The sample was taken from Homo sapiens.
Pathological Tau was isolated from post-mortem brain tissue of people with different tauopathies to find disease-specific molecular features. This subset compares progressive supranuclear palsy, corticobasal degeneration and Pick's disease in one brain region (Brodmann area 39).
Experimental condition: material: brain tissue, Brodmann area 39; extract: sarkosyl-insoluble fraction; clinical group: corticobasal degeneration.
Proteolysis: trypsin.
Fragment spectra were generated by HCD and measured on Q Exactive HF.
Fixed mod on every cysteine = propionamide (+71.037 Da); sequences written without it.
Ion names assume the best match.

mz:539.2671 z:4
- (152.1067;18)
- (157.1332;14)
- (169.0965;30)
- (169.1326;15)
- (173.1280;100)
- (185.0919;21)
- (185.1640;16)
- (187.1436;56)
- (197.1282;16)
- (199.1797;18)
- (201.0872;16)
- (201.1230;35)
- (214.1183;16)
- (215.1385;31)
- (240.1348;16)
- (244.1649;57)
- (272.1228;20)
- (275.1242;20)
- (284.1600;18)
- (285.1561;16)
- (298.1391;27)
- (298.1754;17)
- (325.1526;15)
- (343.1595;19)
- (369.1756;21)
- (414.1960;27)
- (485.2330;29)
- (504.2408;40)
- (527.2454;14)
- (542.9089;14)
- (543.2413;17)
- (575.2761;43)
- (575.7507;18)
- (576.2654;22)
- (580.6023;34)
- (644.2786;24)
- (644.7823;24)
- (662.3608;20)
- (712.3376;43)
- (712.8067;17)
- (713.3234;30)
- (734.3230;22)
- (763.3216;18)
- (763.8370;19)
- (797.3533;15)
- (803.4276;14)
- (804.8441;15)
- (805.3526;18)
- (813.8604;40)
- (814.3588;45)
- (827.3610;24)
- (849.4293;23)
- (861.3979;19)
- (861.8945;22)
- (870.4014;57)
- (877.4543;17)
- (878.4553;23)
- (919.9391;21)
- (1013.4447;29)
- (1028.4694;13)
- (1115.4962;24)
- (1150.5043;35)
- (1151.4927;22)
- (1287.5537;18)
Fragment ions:
  173.1280 int(TV-CO)
  187.1436 a2
  197.1282 b2-H2O
  201.1230 int(TV)
  215.1385 b2
  275.1242 int(HH)
  298.1754 b3-H2O
  504.2408 y5
  542.9089 y14^3
  543.2413 y14^3 isotope
  575.2761 y6
  575.7507 y10^2
  580.6023 y15^3
  644.2786 y11^2
  644.7823 y11^2 isotope
  712.3376 y7
  712.8067 y12^2
  804.8441 y14-H2O^2
  805.3526 y14-NH3^2
  813.8604 y14^2
  814.3588 y14^2 isotope
  827.3610 y8
  861.3979 y15-H2O^2
  861.8945 y15-NH3^2
  870.4014 y15^2
  919.9391 y16^2
  1013.4447 y9
  1150.5043 y10
  1287.5537 y11
Candidate: LTTVLTTHHHWDHAGGNEK
Chance of being right: 0.99
Lower-ranked matches: none found
Share of listed intensity explained: 55%
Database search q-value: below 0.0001
Protein: Hydroxyacylglutathione hydrolase, mitochondrial (HAGH, Q16775)
Protein's organism: Homo sapiens
Precursor neutral mass: 2153.039 Da
Residues whose order the peaks leave open: L1-T2, G15-K19